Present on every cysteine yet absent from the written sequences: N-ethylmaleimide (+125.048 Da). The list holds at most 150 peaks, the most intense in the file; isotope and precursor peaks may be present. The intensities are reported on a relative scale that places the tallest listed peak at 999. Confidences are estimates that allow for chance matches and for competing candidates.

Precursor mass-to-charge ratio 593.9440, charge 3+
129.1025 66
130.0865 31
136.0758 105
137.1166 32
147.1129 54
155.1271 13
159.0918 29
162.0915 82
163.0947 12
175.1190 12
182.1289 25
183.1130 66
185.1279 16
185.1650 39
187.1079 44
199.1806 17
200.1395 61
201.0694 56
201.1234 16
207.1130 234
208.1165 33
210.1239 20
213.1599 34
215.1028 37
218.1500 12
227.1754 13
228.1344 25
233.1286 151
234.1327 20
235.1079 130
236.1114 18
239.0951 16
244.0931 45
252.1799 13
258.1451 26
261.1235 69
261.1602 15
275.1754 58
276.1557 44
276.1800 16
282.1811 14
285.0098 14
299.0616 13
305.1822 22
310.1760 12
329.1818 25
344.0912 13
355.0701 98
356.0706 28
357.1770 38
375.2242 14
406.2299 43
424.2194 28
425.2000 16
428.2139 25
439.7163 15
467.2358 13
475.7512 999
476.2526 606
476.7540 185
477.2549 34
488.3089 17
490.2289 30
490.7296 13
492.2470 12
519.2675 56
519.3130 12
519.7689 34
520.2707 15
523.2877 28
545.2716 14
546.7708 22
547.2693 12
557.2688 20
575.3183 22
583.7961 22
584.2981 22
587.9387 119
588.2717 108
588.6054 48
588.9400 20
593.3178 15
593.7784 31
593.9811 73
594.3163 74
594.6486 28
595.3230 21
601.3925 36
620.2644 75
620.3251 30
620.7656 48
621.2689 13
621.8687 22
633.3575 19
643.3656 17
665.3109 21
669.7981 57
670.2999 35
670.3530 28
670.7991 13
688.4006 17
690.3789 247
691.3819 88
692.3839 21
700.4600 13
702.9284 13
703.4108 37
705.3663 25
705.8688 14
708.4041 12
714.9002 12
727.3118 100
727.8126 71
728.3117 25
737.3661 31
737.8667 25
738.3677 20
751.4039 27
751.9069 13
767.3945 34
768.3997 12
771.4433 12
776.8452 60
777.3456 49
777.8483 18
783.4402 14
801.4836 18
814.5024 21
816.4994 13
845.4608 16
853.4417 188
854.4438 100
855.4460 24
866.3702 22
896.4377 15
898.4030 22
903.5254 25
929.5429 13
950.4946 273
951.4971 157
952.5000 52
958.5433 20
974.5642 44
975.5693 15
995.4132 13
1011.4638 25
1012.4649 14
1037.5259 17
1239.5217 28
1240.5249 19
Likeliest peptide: QVVDVCDEFSKEEK (0.99)
Elemental formula: C76H118N18O29S
Calculated mass: 1778.8033 Da
Mass error: +3.9 ppm
Matched intensity: 20%
Bond coverage: 10 of 13
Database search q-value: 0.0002
Precursor neutral mass: 1778.810 Da
Order taken from the database: Q1-V2, S10-E12
Marked peaks:
  587.9387 precursor-H2O^3
  588.2717 precursor-H2O^3 M+1
  727.3118 y11^2
  620.2644 y9^2
  727.8126 y11^2 M+1
  129.1025 y1-H2O
  200.1395 a2
  776.8452 y12^2
  669.7981 y10^2
  147.1129 y1
  777.3456 y12^2 M+1
  588.6054 precursor-H2O^3 M+2
  620.7656 y9^2 M+1
  276.1557 y2
  670.2999 y10^2 M+1
  767.3945 y6
  130.0865 y1-NH3
  620.3251 y5
  523.2877 b5-H2O
  1239.5217 y9
  424.2194 b4-H2O
  258.1451 y2-H2O
  228.1344 b2
  728.3117 y11^2 M+2
  1011.4638 y8
  866.3702 b7-H2O
  210.1239 b2-H2O
  588.9400 precursor-H2O^3 M+3
  1240.5249 y9 M+1
  777.8483 y12^2 M+2
  425.2000 b4-NH3
  896.4377 y7
  439.7163 y7-H2O^2
  1012.4649 y8 M+1
  621.2689 y9^2 M+2
  670.7991 y10^2 M+2
  995.4132 b8-H2O
  768.3997 y6 M+1
  310.1760 b3-NH3

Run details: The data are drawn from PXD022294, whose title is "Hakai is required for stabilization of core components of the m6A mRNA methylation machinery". The sample comes from Drosophila melanogaster. Sample details: strain: S2R+; material: cells; silac mix: Hakai knockdown (heavy) vs lacZ control knockdown (light), forward. Digested with trypsin. The mass spectrometer used was Q Exactive Plus, with HCD as the fragmentation method.